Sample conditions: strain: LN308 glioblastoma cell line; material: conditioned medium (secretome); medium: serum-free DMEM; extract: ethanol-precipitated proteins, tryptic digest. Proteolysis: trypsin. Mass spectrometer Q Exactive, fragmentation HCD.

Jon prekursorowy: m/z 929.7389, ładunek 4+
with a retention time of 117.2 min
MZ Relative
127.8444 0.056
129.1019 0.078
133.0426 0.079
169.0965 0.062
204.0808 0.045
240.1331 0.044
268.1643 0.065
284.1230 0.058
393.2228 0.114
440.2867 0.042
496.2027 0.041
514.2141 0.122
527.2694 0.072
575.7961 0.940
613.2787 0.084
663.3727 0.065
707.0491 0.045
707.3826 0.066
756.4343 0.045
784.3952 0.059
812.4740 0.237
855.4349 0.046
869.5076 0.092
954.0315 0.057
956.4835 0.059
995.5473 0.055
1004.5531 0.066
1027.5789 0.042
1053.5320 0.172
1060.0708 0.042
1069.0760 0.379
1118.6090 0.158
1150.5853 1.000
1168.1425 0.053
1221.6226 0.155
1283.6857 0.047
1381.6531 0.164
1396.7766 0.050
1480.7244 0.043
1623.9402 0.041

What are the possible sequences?
#1 KQSLGELIGTLNAAKVPADTEVVC[+57.0215]APPTAYIDFAR - 99%

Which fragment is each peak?
1150.5853 y_10, 575.7961 y_10^2+, 1069.0760 b_21^2+, 812.4740 b_16^2+, 1053.5320 y_9, 1381.6531 y_12, 1118.6090 b_22^2+, 1221.6226 y_11, 514.2141 int PADTE, 393.2228 y_3, 869.5076 b_8, 613.2787 int PADTEV, 133.0426 immonium C(cam), 527.2694 y_9^2+, 1004.5531 b_20^2+, 268.1643 int VPA, 663.3727 b_13^2+, 169.0965 int PA, 784.3952 y_6, 956.4835 y_8, 284.1230 int PAD, 954.0315 b_19^2+, 995.5473 b_20-H2O^2+, 1168.1425 b_23^2+, 1396.7766 b_14, 1283.6857 b_25^2+, 855.4349 y_7, 240.1331 b_2-NH3, 1480.7244 y_13, 1027.5789 b_10, 1060.0708 b_21-H2O^2+, 1623.9402 b_16

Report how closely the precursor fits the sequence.
Expected m/z 929.7396; deviation -0.7 ppm.